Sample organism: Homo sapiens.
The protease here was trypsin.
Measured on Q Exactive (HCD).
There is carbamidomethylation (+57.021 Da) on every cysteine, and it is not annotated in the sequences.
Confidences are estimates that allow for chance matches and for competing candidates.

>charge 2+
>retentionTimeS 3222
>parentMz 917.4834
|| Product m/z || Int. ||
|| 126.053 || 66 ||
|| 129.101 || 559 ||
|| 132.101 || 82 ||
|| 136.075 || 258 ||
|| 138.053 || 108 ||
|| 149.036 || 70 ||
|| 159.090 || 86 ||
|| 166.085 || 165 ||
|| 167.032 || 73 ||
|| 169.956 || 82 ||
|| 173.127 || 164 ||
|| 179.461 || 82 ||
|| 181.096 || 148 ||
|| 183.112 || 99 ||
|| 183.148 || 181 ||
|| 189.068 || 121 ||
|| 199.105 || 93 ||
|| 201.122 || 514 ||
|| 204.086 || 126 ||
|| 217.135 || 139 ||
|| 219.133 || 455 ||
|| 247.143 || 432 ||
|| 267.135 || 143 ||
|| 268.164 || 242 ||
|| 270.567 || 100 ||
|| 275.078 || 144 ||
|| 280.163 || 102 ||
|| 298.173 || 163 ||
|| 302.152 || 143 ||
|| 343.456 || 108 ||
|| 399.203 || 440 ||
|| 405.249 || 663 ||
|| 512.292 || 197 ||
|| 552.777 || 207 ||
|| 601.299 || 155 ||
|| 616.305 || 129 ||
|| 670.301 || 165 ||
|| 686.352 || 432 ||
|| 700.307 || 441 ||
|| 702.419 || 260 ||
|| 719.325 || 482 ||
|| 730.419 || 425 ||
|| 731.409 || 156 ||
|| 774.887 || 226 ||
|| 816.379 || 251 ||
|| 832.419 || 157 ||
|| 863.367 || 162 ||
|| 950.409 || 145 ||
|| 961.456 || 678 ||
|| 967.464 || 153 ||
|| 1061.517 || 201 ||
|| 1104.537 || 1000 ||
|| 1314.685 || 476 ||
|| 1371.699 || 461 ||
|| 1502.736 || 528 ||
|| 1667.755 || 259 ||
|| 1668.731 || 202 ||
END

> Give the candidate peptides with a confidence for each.
KIYPTVNCQPLGMISL
Match confidence: 0.99

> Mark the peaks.
1104.54 (b9); 405.25 (b3); 1502.74 (b13); 201.12 (y2-18); 1314.69 (b11); 1371.70 (b12); 219.13 (y2); 700.31 (internal PTVNCQ); 399.20 (internal PLGM); 686.35 (b12(2+)); 730.42 (y7); 702.42 (b6); 136.08 (Y immonium); 268.16 (internal PLG); 552.78 (b9(2+)); 298.17 (internal PTV); 601.30 (b10(2+)); 181.10 (internal PT-18); 275.08 (internal NC); 302.15 (internal LGM); 189.07 (internal GM); 280.16 (internal PTV-18); 199.11 (internal PT); 132.10 (y1)

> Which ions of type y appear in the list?
y1, y2 and y7.